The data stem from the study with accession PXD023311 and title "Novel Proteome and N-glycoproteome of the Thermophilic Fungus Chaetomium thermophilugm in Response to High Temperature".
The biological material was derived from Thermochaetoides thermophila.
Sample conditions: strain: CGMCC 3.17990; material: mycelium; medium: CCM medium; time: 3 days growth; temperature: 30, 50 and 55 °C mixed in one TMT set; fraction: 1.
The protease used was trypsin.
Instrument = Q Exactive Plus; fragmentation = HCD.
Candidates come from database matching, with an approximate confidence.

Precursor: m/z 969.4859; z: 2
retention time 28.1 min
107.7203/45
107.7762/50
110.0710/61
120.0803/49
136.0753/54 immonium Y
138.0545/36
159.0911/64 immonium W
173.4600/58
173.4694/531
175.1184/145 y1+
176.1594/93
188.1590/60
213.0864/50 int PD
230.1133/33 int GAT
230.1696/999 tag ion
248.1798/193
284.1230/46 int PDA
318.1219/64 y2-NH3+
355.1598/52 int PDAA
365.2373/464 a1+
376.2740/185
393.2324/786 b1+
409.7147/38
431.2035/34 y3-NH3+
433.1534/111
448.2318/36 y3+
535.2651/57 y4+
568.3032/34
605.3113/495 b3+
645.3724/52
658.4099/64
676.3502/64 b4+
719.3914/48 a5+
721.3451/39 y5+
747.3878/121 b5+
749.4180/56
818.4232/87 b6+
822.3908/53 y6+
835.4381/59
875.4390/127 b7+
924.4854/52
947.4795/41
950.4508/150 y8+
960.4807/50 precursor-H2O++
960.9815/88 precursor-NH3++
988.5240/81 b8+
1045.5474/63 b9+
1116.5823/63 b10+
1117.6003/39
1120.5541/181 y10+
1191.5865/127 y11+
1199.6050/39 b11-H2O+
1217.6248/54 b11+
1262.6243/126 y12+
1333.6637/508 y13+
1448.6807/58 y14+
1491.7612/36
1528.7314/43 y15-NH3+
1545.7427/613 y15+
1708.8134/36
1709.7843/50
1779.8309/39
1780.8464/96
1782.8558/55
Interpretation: [+229.1629]-YPDAAAGLGATWSLC[+57.0215]R
Probability correct: 99%
Mods: a TMT 6/10/11-plex tag on the N-terminus and carbamidomethylation on C15
Chemical formula: C83[13C]4H133N22[15N]O25S
Error: -4.9 ppm
Bond coverage: 14 of 15
Protein: Glutathione S-transferase-like protein (CTHT_0066360, G0SGH6)
Protein positions: 90-105
Observed mass: 1936.957 Da
Residues whose order the peaks leave open: L14-C15